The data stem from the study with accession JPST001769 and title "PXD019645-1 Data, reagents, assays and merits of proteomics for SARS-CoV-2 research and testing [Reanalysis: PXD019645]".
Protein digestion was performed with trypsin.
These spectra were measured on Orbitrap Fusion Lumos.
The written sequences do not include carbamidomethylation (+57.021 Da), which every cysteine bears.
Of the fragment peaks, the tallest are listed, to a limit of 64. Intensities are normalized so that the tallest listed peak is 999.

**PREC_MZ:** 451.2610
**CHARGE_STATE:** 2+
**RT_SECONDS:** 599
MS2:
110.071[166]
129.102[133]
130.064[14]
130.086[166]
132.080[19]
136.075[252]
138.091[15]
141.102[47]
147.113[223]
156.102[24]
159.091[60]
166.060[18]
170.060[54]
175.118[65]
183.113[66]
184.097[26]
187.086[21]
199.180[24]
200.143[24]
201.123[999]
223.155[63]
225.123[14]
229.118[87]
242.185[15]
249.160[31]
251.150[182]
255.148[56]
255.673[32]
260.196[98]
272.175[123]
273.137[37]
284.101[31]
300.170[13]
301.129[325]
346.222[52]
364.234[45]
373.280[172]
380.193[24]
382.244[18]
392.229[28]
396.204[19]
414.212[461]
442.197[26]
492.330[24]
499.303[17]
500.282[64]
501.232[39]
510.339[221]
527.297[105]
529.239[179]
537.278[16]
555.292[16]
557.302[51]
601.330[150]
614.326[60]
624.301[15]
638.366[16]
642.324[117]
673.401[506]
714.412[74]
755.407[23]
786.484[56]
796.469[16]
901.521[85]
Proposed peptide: DLYHLLK, probability 0.65; alternatively DLYHLIK, probability 0.15; alternatively DIYHLLK, probability 0.15
Neutral mass: 900.507 Da
Ion assignments for the first candidate: {"Imm-H": 110.071, "y1-H2O": 129.102, "y1-NH3": 130.086, "Imm-Y": 136.075, "y1": 147.113, "a2": 201.123, "HL-CO internal": 223.155, "b2": 229.118, "y2-H2O": 242.185, "HL internal": 251.150, "y4²⁺": 255.673, "y2": 260.196, "YH internal": 301.129, "HLL internal": 364.234, "y3": 373.280, "LYH internal": 414.212, "y4-H2O": 492.330, "y4": 510.339, "LYHL internal": 527.297, "b4": 529.239, "a5": 614.326, "b5": 642.324, "y5": 673.401, "b6": 755.407, "y6": 786.484}